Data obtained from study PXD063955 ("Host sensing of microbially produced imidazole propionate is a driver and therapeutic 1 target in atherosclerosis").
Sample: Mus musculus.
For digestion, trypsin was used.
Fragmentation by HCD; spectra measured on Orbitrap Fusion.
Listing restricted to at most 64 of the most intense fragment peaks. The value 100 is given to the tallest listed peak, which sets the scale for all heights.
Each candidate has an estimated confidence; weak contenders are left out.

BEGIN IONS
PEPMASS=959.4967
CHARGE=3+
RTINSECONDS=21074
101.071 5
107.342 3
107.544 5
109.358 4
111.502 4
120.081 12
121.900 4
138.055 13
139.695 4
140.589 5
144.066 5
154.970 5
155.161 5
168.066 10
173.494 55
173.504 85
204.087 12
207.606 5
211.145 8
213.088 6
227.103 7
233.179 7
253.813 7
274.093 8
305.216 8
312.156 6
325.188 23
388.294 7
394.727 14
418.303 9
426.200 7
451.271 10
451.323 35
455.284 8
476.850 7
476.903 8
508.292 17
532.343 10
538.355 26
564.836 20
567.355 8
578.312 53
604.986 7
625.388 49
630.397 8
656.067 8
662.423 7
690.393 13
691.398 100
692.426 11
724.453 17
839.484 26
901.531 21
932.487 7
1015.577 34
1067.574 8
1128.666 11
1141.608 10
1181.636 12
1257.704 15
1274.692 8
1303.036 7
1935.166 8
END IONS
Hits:
* (+304.21)-ASDLPLNIEC(+57.02)FMNDLDVSSK(+304.21) (99%)
PTMs: a TMTpro tag on the N-terminus, carbamidomethylation on C10 and a TMTpro tag on K20
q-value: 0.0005
Precursor neutral mass: 2875.468 Da
Marked peaks: b4 691.40; b3 578.31; y3 625.39; y1 451.32; b7 1015.58; y5 839.48; y2 538.36; int(PLN) 325.19; b6 901.53; y4 724.45; b9 1257.70; immonium F 120.08; y8 1181.64; b8 1128.67; tag ion 305.22; int(LP) 211.15